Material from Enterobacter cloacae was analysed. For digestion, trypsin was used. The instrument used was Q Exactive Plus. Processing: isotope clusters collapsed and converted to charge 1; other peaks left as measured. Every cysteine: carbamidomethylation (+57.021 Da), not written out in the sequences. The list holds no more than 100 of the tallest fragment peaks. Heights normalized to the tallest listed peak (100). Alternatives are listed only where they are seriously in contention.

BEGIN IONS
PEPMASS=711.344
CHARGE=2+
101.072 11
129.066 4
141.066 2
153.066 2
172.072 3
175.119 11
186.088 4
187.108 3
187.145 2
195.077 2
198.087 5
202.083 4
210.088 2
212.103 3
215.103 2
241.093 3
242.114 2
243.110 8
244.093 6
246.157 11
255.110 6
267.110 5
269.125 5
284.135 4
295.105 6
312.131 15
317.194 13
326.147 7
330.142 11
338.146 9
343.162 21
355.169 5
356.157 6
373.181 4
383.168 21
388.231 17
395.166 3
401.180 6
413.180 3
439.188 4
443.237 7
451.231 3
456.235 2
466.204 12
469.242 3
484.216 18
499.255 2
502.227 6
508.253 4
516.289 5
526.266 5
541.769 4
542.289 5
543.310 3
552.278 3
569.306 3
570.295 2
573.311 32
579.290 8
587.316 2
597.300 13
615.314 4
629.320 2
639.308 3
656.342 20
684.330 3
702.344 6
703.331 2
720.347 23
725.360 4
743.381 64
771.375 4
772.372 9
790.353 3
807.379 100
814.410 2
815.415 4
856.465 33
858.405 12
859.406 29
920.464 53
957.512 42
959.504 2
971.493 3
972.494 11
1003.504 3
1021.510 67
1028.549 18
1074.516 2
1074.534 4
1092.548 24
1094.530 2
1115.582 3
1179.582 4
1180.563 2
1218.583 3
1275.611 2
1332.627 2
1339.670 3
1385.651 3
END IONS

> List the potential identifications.
AGGGSATLSM(ox)GQAAAR
Match probability: 99%
Competing matches: n/a

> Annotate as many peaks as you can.
101.07 is a2, 129.07 is b2, 172.07 is internal-GGG, 175.12 is y1, 186.09 is b3, 202.08 is internal-GGS, 243.11 is b4, 246.16 is y2, 312.13 is b5-H2O, 317.19 is y3, 330.14 is b5, 373.18 is a6, 383.17 is b6-H2O, 388.23 is y4, 401.18 is b6, 484.22 is b7-H2O, 502.23 is b7, 516.29 is y5, 573.31 is y6, 587.32 is a8, 597.30 is b8-H2O, 615.31 is b8, 684.33 is b9-H2O, 702.34 is b9, 720.35 is y7, 743.38 is y8-CH4SO, 790.35 is y8-NH3, 807.38 is y8, 856.47 is y9-CH4SO, 920.46 is y9, 957.51 is y10-CH4SO, 1003.50 is y10-H2O, 1021.51 is y10, 1028.55 is y11-CH4SO, 1074.53 is y11-H2O, 1092.55 is y11, 1115.58 is y12-CH4SO, 1179.58 is y12, 1218.58 is y13-H2O, 1275.61 is y14-H2O, 1332.63 is y15-H2O